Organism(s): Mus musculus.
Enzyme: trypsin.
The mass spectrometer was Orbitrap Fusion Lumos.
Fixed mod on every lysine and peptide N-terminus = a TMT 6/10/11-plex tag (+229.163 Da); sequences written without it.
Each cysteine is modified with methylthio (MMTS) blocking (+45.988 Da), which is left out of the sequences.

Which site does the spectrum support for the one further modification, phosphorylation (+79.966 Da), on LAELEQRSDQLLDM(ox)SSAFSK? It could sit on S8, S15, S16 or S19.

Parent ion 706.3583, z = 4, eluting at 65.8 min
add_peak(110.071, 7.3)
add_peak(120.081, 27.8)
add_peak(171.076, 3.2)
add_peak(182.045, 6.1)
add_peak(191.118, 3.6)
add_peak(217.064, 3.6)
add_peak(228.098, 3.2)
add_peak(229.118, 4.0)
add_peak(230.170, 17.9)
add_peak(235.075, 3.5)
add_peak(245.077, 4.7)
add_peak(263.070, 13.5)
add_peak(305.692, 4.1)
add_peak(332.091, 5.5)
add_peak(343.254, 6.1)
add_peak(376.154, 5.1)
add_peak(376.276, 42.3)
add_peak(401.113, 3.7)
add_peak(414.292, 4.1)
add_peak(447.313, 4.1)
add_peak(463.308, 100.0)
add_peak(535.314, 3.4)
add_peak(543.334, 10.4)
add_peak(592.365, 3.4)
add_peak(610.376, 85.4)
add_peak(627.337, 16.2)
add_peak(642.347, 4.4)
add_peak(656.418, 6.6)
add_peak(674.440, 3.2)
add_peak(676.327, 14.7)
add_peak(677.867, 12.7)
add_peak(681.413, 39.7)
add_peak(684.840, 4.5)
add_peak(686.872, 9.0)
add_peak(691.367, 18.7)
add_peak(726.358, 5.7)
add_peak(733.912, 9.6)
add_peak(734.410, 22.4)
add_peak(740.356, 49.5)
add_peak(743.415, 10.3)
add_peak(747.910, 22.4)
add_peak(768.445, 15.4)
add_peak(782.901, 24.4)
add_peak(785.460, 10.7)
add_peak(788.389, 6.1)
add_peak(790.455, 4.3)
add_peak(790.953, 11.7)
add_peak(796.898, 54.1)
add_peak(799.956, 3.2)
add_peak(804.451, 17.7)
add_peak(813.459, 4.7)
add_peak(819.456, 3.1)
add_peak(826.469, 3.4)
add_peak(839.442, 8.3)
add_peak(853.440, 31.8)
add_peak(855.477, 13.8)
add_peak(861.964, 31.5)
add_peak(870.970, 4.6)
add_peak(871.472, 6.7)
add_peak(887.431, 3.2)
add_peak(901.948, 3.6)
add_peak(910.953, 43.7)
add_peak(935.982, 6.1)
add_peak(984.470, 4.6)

Site assignment: S8 (LAELEQRS(ph)DQLLDM(ox)SSAFSK). The observation of b10^2 at 740.356, b11^2 at 796.898 and b13^2 at 910.953 is consistent with S8 and inconsistent with S15. It is S8, and not S16, that fits b10^2 at 740.356, b11^2 at 796.898 and b13^2 at 910.953. The signal assigned to y2 at 463.308, y3 at 610.376 and b11^2 at 796.898 is compatible with S8 and not with S19.

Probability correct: 99%
What each peak is: 376.276 (y1) | 463.308 (y2) | 610.376 (y3) | 305.692 (y3^2) | 681.413 (y4) | 768.445 (y5) | 855.477 (y6) | 343.254 (b1) | 414.292 (b2) | 543.334 (b3) | 656.418 (b4) | 785.460 (b5) | 535.314 (b7^2) | 676.327 (b9^2) | 740.356 (b10^2) | 796.898 (b11^2) | 853.440 (b12^2) | 910.953 (b13^2) | 984.470 (b14^2) | 592.365 (y3-H2O) | 627.337 (b9-H3PO4^2) | 691.367 (b10-H3PO4^2) | 747.910 (b11-H3PO4^2) | 788.389 (b11-NH3^2) | 804.451 (b12-H3PO4^2) | 861.964 (b13-H3PO4^2) | 901.948 (b13-H2O^2) | 217.064 (internal M(ox)S-H2O) | 229.118 (internal LD) | 235.075 (internal M(ox)S) | 263.070 (internal DM(ox)) | 376.154 (internal LDM(ox)) | 120.081 (imm. F) | 230.170 (whole tag)